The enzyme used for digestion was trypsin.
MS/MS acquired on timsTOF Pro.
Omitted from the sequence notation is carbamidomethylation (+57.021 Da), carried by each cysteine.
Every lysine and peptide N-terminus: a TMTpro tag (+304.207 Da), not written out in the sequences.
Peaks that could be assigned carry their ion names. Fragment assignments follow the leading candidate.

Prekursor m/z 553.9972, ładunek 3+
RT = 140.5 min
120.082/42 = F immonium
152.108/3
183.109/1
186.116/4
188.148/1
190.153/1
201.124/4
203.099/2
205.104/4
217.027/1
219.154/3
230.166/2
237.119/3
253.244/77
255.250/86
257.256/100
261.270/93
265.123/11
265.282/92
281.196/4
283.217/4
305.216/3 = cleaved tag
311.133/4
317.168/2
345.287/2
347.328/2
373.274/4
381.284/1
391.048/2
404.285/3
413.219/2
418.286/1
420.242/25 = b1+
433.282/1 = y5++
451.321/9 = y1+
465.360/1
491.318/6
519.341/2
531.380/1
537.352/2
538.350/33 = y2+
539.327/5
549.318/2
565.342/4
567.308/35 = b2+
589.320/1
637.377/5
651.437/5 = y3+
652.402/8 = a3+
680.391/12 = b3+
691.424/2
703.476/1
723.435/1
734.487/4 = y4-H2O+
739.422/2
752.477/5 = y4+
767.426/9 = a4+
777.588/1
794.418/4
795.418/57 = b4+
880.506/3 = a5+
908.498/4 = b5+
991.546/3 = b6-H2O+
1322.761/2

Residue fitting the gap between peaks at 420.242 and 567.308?
The peaks are 147.066 apart, matching phenylalanine (F) with residue mass 147.068.

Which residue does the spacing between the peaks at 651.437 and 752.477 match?
A residue mass of 101.048, that of threonine (T), matches the observed gap of 101.040.

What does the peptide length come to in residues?
9 amino acid residues.

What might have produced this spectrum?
{"DFIDLTLSK": 0.99}